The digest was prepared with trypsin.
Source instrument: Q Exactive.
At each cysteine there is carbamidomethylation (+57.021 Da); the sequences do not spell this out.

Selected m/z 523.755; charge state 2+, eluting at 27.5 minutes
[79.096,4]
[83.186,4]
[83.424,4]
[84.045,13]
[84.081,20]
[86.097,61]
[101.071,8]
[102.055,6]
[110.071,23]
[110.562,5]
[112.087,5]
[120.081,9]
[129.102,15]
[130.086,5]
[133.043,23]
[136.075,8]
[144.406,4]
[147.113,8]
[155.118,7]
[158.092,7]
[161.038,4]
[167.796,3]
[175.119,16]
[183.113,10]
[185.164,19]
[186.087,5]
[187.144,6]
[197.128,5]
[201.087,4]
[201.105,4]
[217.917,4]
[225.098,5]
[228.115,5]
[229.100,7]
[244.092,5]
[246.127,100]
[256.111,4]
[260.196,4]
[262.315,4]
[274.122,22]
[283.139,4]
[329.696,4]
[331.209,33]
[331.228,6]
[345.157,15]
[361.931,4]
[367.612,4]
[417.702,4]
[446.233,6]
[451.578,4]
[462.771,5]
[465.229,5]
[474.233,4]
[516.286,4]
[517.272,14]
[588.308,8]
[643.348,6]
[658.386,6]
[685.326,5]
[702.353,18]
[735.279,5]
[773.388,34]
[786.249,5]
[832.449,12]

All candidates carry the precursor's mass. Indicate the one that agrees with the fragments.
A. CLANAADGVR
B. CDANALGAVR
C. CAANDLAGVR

Answer A: CLANAADGVR. Per candidate, the matched b and y ions number 9 for A, 1 for B and 2 for C.

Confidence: very high, 99%
Fragment ions:
- 86.097: imm. L/I
- 112.087: imm. R-NH3
- 133.043: a1
- 158.092: y1-NH3
- 175.119: y1
- 186.087: internal AN
- 244.092: internal ADG
- 246.127: a2
- 256.111: b2-H2O
- 274.122: b2
- 331.209: y3
- 345.157: b3
- 446.233: y4
- 517.272: y5
- 588.308: y6
- 685.326: y7-NH3
- 702.353: y7
- 773.388: y8